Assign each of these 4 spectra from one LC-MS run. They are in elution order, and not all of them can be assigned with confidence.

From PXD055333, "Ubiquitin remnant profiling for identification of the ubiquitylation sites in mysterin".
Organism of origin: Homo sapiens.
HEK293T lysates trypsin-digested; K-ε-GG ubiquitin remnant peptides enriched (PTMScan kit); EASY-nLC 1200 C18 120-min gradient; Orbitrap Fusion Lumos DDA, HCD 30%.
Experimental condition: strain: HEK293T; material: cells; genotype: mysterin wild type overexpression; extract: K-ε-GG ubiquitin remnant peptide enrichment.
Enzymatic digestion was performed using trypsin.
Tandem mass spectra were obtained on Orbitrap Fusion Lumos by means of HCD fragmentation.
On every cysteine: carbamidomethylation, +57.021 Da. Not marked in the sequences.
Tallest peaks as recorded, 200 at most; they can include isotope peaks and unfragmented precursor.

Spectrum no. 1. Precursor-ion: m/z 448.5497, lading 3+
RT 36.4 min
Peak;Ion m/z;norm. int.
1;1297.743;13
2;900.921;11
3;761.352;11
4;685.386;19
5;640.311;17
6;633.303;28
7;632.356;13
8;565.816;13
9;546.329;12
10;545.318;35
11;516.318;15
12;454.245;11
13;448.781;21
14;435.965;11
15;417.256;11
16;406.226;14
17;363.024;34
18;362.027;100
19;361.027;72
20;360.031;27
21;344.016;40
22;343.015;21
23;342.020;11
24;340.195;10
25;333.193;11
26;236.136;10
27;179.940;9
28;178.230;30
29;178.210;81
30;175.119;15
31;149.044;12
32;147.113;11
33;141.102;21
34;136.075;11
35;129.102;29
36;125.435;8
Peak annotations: 147.11 is y1 +K, 333.19 is y2 +W, 633.30 is y5 +DGQ, 761.35 is y7 +GA, 340.20 is b2 +K[+114.0429]P, 454.25 is b3 +N, 640.31 is b5 +EG, 129.10 is y1-H2O
Peptide: K[+114.0429]PNEGADGQWK
Estimated probability: 0.90
Also possible: none close
Calculated monoisotopic mass: 1342.6266 Da; Precursor mass error: +0.5 ppm; Species: Homo sapiens; Measured neutral mass: 1342.627 Da

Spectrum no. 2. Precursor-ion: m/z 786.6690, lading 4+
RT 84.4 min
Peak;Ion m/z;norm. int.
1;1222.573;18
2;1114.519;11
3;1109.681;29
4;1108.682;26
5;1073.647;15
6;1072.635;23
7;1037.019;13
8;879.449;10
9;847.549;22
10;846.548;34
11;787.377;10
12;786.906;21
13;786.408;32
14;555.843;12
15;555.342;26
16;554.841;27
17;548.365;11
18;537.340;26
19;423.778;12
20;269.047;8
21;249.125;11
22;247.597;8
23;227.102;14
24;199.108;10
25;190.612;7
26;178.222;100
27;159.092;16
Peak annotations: 537.34 is y5, 846.55 is y8 +PLV, 423.78 is y8++, 1072.64 is y10 +PE, 879.45 is b14++, 159.09 is imm W, 847.55 is y8 isotope, 1073.65 is y10 isotope
Peptide: SDLTVK[+114.0429]EKEELIEEWQPEPLVPPVPK
Estimated probability: 0.30
Also possible: SDLTVKEK[+114.0429]EELIEEWQPEPLVPPVPK 0.30
Too few site-determining ions to place the modification firmly.
Measured neutral mass: 3142.647 Da

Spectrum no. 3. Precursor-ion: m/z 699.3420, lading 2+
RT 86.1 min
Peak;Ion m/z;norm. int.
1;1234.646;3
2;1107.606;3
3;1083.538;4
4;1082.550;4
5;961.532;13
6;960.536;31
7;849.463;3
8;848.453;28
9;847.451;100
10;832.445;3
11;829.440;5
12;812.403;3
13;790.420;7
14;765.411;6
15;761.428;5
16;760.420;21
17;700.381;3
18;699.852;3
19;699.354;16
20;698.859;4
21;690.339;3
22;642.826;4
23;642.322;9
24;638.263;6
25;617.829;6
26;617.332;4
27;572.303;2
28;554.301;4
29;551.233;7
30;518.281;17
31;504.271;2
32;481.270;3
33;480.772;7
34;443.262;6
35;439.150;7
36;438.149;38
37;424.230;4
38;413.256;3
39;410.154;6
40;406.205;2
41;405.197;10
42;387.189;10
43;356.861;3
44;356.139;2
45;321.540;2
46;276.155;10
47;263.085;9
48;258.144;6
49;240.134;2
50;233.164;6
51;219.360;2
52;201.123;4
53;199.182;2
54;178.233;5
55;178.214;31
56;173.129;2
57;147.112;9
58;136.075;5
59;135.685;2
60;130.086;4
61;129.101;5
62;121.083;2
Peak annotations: 147.11 is y1 +K, 276.16 is y2 +E, 201.12 is b2 +LS, 443.26 is b3 +K[+114.0429], 847.45 is b6 +KM[+15.9949]E, 129.10 is y1-H2O, 130.09 is y1-NH3, 258.14 is y2-H2O, 829.44 is b6-H2O, 173.13 is a2, 690.34 is precursor-H2O++, 848.45 is b6 isotope, 849.46 is b6 2nd isotope
Peptide: LSK[+114.0429]KM[+15.9949]EQM[+15.9949]EK
Estimated probability: 0.90
Also possible: LSKK[+114.0429]M[+15.9949]EQM[+15.9949]EK 0.10
Too few site-determining ions to place the modification firmly.
Calculated monoisotopic mass: 1396.6690 Da; Precursor mass error: +0.3 ppm; Species: Homo sapiens; Measured neutral mass: 1396.669 Da

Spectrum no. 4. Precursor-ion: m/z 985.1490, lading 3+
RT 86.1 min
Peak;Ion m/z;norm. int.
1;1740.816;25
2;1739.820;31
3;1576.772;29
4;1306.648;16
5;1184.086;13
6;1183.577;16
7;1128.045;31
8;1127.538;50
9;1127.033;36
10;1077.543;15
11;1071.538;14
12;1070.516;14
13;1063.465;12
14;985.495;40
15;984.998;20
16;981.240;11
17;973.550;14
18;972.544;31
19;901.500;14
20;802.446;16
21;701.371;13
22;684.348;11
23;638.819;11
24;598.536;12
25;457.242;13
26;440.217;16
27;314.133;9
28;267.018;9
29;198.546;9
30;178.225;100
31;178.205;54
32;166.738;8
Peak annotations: 1077.54 is y8, 1576.77 is y13, 1739.82 is y14 +Y, 1127.03 is y19++, 1183.58 is y20++ +L, 457.24 is b4, 701.37 is b6 +ML, 440.22 is b4-NH3, 684.35 is b6-NH3, 314.13 is internal PES, 1127.54 is y19++ isotope, 1128.05 is y19++ 2nd isotope, 1184.09 is y20++ isotope, 1740.82 is y14 isotope
Peptide: QTNLMLPESTVYGDVDLSNK[+114.0429]INEMK
Estimated probability: 0.80
Also possible: QTNLMLPESTVYGDVDLSNKINEMK[+114.0429] 0.05
Too few site-determining ions to place the modification firmly.
Species: Homo sapiens; Measured neutral mass: 2952.425 Da